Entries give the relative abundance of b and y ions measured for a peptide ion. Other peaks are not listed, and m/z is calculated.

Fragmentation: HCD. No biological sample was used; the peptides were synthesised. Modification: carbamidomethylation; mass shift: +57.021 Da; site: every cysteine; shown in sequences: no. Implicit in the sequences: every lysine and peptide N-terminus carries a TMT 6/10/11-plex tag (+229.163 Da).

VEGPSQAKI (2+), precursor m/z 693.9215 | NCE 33
(329.2386,8501) = b1; (436.7738,300) = y6^2; (458.2812,9902) = b2; (489.3598,2300) = y2; (515.3027,3401) = b3; (560.3969,2600) = y3; (612.3555,300) = b4; (628.3741,10000) = b8^2; (688.4555,1200) = y4; (699.3875,800) = b5;
(775.4875,400) = y5; (827.4460,1500) = b6; (872.5403,2800) = y6; (898.4832,1200) = b7; (929.5618,6802) = y7; (1058.6044,6299) = y8

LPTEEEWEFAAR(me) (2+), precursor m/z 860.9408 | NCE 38
(189.1346,4199) = y1; (260.1717,400) = y2; (331.2088,500) = y3; (343.2543,10000) = b1; (440.3070,200) = b2; (478.2773,2100) = y4; (541.3547,300) = b3; (607.3198,600) = y5; (670.3973,700) = b4; (689.8173,300) = y11^2;
(793.3992,1400) = y6; (799.4399,800) = b5; (922.4418,800) = y7; (928.4825,1899) = b6; (1051.4844,700) = y8; (1114.5618,600) = b7; (1180.5270,500) = y9; (1243.6044,800) = b8; (1281.5746,600) = y10; (1378.6273,6299) = y11;
(1390.6729,300) = b9; (1461.7100,200) = b10; (1532.7471,100) = b11

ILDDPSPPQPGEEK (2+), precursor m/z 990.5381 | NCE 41
(343.2543,8599) = b1; (376.2757,4299) = y1; (456.3383,2700) = b2; (505.3183,2600) = y2; (555.8033,500) = y8^2; (571.3653,6699) = b3; (634.3609,800) = y3; (686.3922,10000) = b4; (691.3824,1100) = y4; (783.4450,500) = b5;
(788.4351,9600) = y5; (870.4770,1000) = b6; (916.4937,300) = y6; (967.5298,100) = b7; (1013.5465,1200) = y7; (1110.5992,1801) = y8; (1197.6312,100) = y9; (1294.6841,200) = y10

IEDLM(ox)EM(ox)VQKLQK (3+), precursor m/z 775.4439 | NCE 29
(343.2543,5083) = b1; (376.2757,7539) = y1; (472.2969,2952) = b2; (487.8418,1803) = y4^2; (504.3343,3442) = y2; (551.8711,3115) = y5^2; (587.3238,10000) = b3; (601.4053,1968) = y6^2; (617.4184,4099) = y3; (674.9230,2458) = y7^2;
(700.4079,2458) = b4; (739.4443,2131) = y8^2; (854.4567,1803) = b10^2; (869.5040,4263) = y10^2; (910.9987,1476) = b11^2; (975.0280,1476) = b12^2; (976.4858,984) = b6; (991.5388,1639) = y12^2